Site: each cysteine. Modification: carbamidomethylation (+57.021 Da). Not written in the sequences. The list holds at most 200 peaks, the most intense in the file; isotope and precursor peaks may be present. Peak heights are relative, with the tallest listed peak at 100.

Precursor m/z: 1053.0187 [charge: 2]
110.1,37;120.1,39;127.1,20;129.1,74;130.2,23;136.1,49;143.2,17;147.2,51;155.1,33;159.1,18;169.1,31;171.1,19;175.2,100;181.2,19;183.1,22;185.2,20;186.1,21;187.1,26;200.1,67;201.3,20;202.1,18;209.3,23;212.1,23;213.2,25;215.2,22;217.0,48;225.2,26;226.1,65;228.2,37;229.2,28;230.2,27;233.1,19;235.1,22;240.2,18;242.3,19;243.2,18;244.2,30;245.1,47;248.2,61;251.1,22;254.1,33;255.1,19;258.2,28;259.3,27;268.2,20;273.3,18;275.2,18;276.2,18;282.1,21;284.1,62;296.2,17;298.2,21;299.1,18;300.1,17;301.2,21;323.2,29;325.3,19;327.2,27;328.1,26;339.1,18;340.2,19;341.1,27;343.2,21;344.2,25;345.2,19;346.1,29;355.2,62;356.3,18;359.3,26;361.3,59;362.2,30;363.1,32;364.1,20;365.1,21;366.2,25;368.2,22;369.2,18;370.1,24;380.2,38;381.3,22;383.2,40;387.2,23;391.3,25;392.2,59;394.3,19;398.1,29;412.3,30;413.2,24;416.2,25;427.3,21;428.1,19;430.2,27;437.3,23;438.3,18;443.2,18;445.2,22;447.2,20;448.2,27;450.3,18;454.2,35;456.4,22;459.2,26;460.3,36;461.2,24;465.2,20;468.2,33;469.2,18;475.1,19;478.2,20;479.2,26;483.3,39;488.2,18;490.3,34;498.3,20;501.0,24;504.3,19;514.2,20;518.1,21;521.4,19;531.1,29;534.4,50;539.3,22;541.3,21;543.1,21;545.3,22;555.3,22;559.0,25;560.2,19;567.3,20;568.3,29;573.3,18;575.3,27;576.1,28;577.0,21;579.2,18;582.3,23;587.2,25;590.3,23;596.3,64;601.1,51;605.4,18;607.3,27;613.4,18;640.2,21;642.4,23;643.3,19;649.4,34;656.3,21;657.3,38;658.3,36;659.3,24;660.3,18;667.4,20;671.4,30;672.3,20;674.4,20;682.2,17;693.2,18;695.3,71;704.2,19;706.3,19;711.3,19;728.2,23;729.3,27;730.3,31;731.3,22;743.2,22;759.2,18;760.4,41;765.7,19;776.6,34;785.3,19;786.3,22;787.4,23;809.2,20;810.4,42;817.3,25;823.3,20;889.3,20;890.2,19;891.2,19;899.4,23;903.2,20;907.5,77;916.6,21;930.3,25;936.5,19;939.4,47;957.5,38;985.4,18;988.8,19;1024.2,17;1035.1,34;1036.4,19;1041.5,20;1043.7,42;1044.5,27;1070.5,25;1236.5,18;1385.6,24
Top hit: PQDAALVDFLCDNADVITK
ID confidence: 70%
Competing matches: none of these, probability 30%
Neutral mass: 2104.023 Da
Annotated peaks: 147.2 = y1, 248.2 = y2, 361.3 = y3, 460.3 = y4, 575.3 = y5, 760.4 = y7, 226.1 = b2, 341.1 = b3, 412.3 = b4, 483.3 = b5, 596.3 = b6, 695.3 = b7, 810.4 = b8, 957.5 = b9, 1070.5 = b10, 129.1 = y1-H2O, 343.2 = y3-H2O, 344.2 = y3-NH3, 323.2 = b3-H2O, 394.3 = b4-H2O, 465.2 = b5-H2O, 579.2 = b6-NH3, 939.4 = b9-H2O, 568.3 = a6, 667.4 = a7, 120.1 = imm. F

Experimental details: The digestion used trypsin. Measured on Orbitrap Fusion Lumos. MS2 resolution: low (0.5 m/z tolerance).